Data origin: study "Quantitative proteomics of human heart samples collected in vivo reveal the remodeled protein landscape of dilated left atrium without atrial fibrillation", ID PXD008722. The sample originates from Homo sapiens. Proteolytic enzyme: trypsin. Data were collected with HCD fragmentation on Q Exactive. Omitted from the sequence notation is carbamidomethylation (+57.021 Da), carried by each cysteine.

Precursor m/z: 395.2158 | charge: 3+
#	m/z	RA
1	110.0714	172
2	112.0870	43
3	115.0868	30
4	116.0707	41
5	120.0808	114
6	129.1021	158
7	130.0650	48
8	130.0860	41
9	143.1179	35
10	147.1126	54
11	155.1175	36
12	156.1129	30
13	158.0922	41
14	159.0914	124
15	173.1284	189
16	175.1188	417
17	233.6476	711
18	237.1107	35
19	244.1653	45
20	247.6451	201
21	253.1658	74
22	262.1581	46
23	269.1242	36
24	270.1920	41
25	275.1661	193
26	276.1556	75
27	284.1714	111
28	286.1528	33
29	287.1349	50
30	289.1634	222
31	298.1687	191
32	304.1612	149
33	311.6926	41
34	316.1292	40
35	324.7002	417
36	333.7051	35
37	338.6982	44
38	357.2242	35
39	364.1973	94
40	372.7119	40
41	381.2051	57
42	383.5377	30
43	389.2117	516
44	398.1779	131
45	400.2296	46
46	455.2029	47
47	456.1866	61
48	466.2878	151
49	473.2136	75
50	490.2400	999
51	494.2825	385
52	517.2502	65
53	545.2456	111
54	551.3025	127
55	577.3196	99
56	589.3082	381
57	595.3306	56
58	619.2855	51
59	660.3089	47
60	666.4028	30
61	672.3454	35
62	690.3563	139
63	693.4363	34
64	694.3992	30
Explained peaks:
175.1188: y1+ +R
304.1612: y2+ +E
490.2400: y3+ +W
589.3082: y4+ +V
690.3563: y5+ +T
270.1920: b2+ +LR
357.2242: b3+ +S
494.2825: b4+ +H
247.6451: b4++
595.3306: b5+ +T
298.1687: b5++
694.3992: b6+ +V
158.0922: y1-NH3+
286.1528: y2-H2O+
287.1349: y2-NH3+
473.2136: y3-NH3+
237.1107: y3-NH3++
672.3454: y5-H2O+
253.1658: b2-NH3+
577.3196: b5-H2O+
289.1634: b5-H2O++
338.6982: b6-H2O++
466.2878: a4+
666.4028: a6+
389.2117: precursor-H2O+++
316.1292: int(WE)
110.0714: imm(H)
112.0870: imm(R-NH3)
159.0914: imm(W)
Possible identities:
  LRSHTVWER 99%
PTMs: none | Monoisotopic mass: 1182.6258 Da | Intensity explained: 58% | Protein: Myomesin-2 (MYOM2, P54296) | Protein's organism: Homo sapiens